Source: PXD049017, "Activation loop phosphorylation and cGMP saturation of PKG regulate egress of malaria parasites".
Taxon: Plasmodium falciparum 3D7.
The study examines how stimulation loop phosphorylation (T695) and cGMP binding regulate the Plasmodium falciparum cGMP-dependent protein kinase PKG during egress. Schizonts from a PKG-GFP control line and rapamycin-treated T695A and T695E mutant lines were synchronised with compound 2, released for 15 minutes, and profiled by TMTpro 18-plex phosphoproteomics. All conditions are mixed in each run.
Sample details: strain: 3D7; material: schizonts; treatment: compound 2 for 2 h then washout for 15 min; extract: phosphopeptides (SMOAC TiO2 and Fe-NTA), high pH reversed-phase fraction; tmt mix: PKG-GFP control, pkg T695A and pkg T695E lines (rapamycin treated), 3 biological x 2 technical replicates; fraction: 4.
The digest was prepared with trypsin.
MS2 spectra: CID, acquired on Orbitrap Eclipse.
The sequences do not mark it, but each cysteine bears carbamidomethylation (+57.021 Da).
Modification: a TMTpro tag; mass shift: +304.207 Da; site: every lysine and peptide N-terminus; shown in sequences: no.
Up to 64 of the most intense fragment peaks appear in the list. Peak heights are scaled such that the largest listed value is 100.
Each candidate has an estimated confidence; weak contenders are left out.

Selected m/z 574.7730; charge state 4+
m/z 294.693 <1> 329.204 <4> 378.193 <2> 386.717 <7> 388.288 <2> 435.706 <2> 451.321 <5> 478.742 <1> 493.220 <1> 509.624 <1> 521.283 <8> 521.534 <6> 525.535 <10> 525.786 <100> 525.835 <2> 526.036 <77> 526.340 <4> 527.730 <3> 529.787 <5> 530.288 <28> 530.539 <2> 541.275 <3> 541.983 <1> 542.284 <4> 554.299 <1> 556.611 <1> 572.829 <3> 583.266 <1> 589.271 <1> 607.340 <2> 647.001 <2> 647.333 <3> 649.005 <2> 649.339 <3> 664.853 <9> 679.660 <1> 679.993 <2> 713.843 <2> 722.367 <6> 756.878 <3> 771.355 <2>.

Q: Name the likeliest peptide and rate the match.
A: EKYDS(+79.97)DDS(+79.97)HK
Estimated confidence: 0.99
Next best: n/a

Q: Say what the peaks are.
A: 294.693: y2 2+, 329.204: y3-H3PO4 2+, 378.193: y3 2+, 386.717: y4-H3PO4 2+, 435.706: y4 2+, 451.321: y1, 493.220: y5 2+, 527.730: y6-H3PO4 2+, 572.829: b4 2+, 607.340: b5-H3PO4 2+, 664.853: b6-H3PO4 2+, 713.843: b6 2+, 722.367: b7-H3PO4 2+, 771.355: b7 2+

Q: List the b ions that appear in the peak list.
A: b4, b6 and b7.